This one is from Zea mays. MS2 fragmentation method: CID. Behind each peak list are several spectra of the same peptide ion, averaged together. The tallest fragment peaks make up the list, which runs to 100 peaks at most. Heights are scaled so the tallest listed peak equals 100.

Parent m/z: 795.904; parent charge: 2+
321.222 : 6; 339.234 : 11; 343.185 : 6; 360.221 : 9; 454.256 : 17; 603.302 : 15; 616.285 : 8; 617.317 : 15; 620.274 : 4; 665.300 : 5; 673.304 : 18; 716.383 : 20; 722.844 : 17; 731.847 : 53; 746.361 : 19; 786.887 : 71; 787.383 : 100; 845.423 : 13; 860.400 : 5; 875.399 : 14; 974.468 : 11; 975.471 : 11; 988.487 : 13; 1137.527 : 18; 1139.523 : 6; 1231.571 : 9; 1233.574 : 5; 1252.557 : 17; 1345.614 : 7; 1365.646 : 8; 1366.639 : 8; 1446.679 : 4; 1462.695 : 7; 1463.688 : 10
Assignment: KPLDYEELNENVK
Assignment confidence: 0.99
Modified residues: none | Calculated monoisotopic mass: 1589.7937 Da | Matched intensity: 94% | Bond coverage: 11 of 12 | Residues the ladder does not order: N9-E10
Annotated peaks: 321.22 = b3-H2O; 339.23 = b3; 360.22 = y3; 454.26 = b4; 603.30 = y5; 616.29 = b10++; 617.32 = b5; 673.30 = b11++; 716.38 = y6; 722.84 = b12++; 731.85 = y12++; 746.36 = b6; 786.89 = precursor-H2O++; 787.38 = precursor-NH3++; 845.42 = y7; 875.40 = b7; 974.47 = y8; 975.47 = y8 isotope; 988.49 = b8; 1137.53 = y9; 1231.57 = b10; 1252.56 = y10; 1345.61 = b11; 1365.65 = y11; 1366.64 = y11 isotope; 1462.70 = y12; 1463.69 = y12 isotope